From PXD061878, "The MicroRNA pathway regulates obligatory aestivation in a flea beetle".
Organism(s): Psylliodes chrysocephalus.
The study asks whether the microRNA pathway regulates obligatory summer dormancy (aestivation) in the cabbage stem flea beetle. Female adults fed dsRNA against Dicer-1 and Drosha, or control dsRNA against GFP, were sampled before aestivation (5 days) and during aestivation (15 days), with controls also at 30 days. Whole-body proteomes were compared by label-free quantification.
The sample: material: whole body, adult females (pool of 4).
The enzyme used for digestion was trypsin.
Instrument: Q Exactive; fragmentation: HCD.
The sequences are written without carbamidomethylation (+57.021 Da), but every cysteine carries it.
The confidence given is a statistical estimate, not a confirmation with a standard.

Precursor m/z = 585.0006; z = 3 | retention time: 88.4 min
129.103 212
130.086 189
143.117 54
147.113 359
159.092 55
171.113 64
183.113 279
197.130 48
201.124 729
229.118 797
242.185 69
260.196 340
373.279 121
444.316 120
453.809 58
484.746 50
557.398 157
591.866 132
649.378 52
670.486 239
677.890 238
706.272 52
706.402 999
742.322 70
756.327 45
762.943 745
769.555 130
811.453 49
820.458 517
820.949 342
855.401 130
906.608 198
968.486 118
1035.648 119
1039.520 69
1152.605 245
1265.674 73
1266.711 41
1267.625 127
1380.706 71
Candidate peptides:
1. IDLGGDFEHVILALLK, 99%
PTMs: none | Calculated monoisotopic mass: 1751.9822 Da | Mass error: -1.3 ppm | Share of listed intensity explained: 79% | Protein's organism: Psylliodes chrysocephalus | Measured neutral mass: 1751.980 Da | Residues whose order the peaks leave open: none
What each peak is: 129.103: y1-H2O, 130.086: y1-NH3, 143.117: internal LG-CO, 147.113: y1, 171.113: internal LG, 201.124: a2, 229.118: b2, 242.185: y2-H2O, 260.196: y2, 373.279: y3, 444.316: y4, 453.809: y8²⁺, 557.398: y5, 591.866: y10²⁺, 649.378: y11²⁺, 670.486: y6, 677.890: y12²⁺, 706.402: y13²⁺, 762.943: y14²⁺, 769.555: y7, 811.453: y15-H2O²⁺, 820.458: y15²⁺, 906.608: y8, 1035.648: y9, 1380.706: b13